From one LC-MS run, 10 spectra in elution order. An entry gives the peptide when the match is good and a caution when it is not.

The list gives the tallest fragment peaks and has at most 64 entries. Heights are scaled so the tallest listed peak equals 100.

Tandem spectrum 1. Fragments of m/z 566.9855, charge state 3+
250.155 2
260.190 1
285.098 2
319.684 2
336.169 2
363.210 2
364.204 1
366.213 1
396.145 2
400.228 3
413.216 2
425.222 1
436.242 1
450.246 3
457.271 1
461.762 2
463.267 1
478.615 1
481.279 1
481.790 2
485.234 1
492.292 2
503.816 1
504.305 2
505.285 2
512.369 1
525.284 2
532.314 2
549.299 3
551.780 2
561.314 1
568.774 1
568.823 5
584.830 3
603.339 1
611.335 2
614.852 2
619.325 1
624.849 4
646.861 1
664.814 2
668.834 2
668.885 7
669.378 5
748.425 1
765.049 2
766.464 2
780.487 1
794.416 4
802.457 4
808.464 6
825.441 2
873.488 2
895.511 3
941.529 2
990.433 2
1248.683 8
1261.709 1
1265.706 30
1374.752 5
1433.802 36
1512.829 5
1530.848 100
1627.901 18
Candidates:
#1 APPPAPAGGAAIATRPQR (0.90)
Calculated monoisotopic mass: 1697.9325 Da
Precursor mass error: +1.3 ppm
Observed mass: 1697.935 Da
Matched peaks: y3 at 400.228; y9++ at 492.292; y12++ at 584.830; y13 at 1265.706; y15 at 1433.802; y16 at 1530.848; y17 at 1627.901; y8-NH3 at 895.511; y13-NH3 at 1248.683; y13-NH3++ at 624.849; y16-H2O at 1512.829; precursor-NH3+++ at 561.314

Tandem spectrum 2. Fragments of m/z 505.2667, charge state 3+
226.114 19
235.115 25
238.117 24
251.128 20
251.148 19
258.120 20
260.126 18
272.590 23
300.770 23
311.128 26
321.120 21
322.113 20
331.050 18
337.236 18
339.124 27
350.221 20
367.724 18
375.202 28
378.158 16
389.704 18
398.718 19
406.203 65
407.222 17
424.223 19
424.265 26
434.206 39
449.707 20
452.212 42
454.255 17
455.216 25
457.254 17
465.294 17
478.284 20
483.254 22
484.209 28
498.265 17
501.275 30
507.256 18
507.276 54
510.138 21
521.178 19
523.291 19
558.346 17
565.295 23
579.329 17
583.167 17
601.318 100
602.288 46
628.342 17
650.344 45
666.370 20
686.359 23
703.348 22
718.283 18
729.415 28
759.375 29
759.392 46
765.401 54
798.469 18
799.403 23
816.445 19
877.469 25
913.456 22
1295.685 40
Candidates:
#1 SQPNALTVMAWAPK (0.35)
#2 VKTKDEFTTLM[Oxidation]GK (0.10)
Different peptides fit this precursor.
Observed mass: 1512.778 Da
Matched peaks (first sequence): y4 at 501.275; y4++ at 251.148; y6 at 703.348; y11++ at 601.318

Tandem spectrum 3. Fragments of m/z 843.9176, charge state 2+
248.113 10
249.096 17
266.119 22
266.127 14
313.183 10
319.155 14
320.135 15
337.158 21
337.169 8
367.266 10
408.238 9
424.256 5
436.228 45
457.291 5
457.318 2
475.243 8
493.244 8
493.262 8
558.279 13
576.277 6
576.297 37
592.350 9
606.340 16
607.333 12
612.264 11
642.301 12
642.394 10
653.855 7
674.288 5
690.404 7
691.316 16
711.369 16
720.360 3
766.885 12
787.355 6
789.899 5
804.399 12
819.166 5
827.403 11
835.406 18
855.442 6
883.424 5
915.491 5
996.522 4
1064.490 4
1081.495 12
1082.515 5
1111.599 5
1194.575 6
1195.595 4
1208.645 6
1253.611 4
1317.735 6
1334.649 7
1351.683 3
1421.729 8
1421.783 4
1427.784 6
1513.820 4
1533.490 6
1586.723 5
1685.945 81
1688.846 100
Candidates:
#1 HQAVGLNYIDTYHR (0.99)
Calculated monoisotopic mass: 1685.8274 Da
Precursor mass error: -4.0 ppm
Observed mass: 1685.821 Da
Matched peaks: y3 at 475.243; y4 at 576.297; y5 at 691.316; y6 at 804.399; y8 at 1081.495; y9 at 1194.575; y12 at 1421.729; y12++ at 711.369; b2 at 266.127; b3 at 337.158; b4 at 436.228; b5 at 493.244; b6 at 606.340; b8 at 883.424; b9 at 996.522; y4-H2O at 558.279; y5-NH3 at 674.288; y8-NH3 at 1064.490; y13-NH3++ at 766.885; b2-H2O at 248.113; b2-NH3 at 249.096; b3-H2O at 319.155; b3-NH3 at 320.135; b11-NH3 at 1195.595; a4 at 408.238; a8 at 855.442; precursor-NH3++ at 835.406

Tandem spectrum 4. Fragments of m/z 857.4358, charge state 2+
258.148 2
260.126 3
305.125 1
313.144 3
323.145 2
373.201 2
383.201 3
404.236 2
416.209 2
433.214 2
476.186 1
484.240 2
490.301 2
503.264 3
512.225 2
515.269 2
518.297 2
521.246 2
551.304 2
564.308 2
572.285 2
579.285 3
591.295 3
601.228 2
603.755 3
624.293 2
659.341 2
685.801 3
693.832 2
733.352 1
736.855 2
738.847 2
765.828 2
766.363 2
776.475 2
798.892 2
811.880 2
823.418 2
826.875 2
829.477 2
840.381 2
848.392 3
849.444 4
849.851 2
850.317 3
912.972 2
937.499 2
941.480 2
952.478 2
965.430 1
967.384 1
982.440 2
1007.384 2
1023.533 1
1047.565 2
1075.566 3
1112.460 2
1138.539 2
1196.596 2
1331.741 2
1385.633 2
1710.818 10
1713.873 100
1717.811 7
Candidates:
#1 KIEFTLDDLHEPEK (0.90)
Calculated monoisotopic mass: 1712.8621 Da
Precursor mass error: -3.0 ppm
Observed mass: 1712.857 Da
Matched peaks: y3 at 373.201; y8 at 982.440; y10 at 1196.596; y12++ at 736.855; b4 at 518.297; b9 at 1075.566; y2-H2O at 258.148; y4-H2O at 484.240; y8-NH3 at 965.430; a4 at 490.301; a9 at 1047.565; precursor at 1713.873

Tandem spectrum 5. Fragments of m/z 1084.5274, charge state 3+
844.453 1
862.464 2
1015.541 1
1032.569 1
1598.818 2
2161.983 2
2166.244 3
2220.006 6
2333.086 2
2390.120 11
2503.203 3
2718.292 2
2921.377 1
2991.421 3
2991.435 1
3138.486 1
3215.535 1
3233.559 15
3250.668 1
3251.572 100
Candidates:
#1 LFATTNTIGLGDTTGLYHGTQQINQGQMDR (0.60)
Observed mass: 3250.560 Da
Matched peaks: y20 at 2220.006; y21 at 2333.086; y22 at 2390.120; y23 at 2503.203; y25 at 2718.292; y28 at 2991.421; y29 at 3138.486; b8 at 862.464; b10 at 1032.569; b8-H2O at 844.453; b10-NH3 at 1015.541; precursor at 3251.572

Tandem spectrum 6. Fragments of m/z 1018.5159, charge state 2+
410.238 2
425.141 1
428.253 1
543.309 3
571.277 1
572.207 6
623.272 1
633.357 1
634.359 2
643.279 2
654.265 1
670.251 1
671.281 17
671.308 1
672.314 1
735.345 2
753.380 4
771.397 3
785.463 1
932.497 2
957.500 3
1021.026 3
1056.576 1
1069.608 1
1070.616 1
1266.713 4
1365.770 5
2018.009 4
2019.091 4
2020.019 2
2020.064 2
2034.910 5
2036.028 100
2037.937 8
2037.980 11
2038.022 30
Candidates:
#1 DGHDFVPQAVANGAAGVLAAR (0.90)
Calculated monoisotopic mass: 2035.0235 Da
Precursor mass error: -3.1 ppm
Observed mass: 2035.017 Da
Matched peaks: y9 at 785.463; y12 at 1069.608; y15 at 1365.770; y19++ at 932.497; b4 at 425.141; b5 at 572.207; b6 at 671.281; a6 at 643.279; precursor at 2036.028; y12 isotope at 1070.616

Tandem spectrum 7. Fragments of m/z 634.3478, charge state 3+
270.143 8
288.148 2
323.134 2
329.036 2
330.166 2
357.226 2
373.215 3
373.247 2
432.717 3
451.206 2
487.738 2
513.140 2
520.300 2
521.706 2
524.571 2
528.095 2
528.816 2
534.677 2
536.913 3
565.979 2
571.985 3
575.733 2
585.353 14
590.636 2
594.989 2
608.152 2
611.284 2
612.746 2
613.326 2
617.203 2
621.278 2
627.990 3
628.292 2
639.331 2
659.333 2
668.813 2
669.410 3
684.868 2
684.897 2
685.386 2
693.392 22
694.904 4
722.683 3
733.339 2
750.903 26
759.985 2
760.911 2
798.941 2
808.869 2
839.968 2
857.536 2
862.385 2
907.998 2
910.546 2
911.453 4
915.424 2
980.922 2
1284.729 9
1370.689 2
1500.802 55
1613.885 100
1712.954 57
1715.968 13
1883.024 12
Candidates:
#1 STVLDTDIEQIELLRR (0.90)
Calculated monoisotopic mass: 1900.0266 Da
Precursor mass error: -2.6 ppm
Observed mass: 1900.022 Da
Matched peaks: y8++ at 528.816; y9++ at 585.353; y10 at 1284.729; y11++ at 693.392; y12 at 1500.802; y12++ at 750.903; y13 at 1613.885; y14 at 1712.954; y5-NH3 at 669.410; y7-NH3 at 910.546; y8-NH3++ at 520.300; y13-NH3++ at 798.941; b3-H2O at 270.143; internal-LDT at 330.166

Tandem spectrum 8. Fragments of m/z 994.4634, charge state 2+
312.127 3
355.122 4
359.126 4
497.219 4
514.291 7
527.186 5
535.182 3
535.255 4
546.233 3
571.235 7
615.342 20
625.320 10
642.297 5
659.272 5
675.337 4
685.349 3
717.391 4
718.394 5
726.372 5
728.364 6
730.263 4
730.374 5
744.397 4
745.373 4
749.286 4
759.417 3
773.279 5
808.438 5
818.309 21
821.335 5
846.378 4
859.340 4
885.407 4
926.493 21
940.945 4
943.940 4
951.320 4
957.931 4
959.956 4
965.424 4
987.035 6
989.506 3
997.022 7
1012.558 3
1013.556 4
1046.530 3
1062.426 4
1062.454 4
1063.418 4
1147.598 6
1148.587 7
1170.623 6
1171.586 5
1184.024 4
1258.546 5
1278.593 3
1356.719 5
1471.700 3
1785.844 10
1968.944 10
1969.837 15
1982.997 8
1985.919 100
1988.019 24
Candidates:
#1 AMAGWDDAPFPVDTPELR (0.90)
Calculated monoisotopic mass: 1986.9146 Da
Precursor mass error: -1.2 ppm
Observed mass: 1986.912 Da
Matched peaks: y4 at 514.291; y5 at 615.342; y6 at 730.374; y8 at 926.493; y10 at 1170.623; y13 at 1471.700; y16 at 1785.844; b8 at 818.309; b10 at 1062.426; b12 at 1258.546

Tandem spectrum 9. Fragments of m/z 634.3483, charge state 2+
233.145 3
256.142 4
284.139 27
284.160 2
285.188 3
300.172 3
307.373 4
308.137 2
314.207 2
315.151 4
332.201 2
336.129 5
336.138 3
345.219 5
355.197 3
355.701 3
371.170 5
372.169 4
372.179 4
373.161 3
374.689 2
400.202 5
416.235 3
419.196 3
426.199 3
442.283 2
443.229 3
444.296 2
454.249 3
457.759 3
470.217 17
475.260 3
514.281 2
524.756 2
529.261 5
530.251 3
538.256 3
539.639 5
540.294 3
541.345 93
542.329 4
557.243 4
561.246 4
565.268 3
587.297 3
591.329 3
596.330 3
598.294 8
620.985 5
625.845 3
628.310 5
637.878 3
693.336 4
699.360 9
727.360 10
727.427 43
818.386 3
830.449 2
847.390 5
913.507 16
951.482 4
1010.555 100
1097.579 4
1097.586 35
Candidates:
#1 GLSPWWPVIGR (0.99)
Calculated monoisotopic mass: 1266.6873 Da
Precursor mass error: -4.2 ppm
Observed mass: 1266.682 Da
Matched peaks: y3 at 345.219; y4 at 444.296; y5 at 541.345; y6 at 727.427; y7 at 913.507; y8 at 1010.555; y9 at 1097.586; b4 at 355.197; b6 at 727.360; y6-NH3++ at 355.701; y9-H2O++ at 540.294; a6 at 699.360; precursor-NH3++ at 625.845; internal-PW-CO at 256.142; internal-PW at 284.139; internal-SPW at 371.170; internal-PWW at 470.217

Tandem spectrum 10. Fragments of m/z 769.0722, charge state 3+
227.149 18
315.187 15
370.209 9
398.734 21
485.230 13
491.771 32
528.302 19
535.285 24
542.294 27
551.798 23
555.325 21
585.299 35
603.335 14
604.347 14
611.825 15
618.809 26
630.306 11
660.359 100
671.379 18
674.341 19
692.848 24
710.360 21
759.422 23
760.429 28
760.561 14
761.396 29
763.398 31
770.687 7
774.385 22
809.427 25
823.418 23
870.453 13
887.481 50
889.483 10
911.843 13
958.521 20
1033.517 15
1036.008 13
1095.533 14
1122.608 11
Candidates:
#1 KNAQIQIDATTYAQVGEVEVK (0.90)
Calculated monoisotopic mass: 2304.1961 Da
Precursor mass error: -0.6 ppm
Observed mass: 2304.195 Da
Matched peaks: y5 at 603.335; y6 at 660.359; y7 at 759.422; y8 at 887.481; y9 at 958.521; y11++ at 611.825; b5 at 555.325; b7++ at 398.734; b9++ at 491.771; b10++ at 542.294; b12++ at 674.341; b15++ at 823.418; y8-NH3 at 870.453; precursor-NH3+++ at 763.398; internal-QIQ at 370.209

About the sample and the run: The material is from Caulobacter vibrioides NA1000. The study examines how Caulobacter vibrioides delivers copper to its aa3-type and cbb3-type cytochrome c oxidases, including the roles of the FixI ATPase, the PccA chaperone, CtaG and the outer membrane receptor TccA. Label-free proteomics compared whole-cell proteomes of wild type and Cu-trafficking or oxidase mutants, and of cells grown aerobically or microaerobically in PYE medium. Experimental condition: strain: NA1000; material: whole cells. Enzyme used for proteolysis: trypsin. The peptides were measured on timsTOF Pro.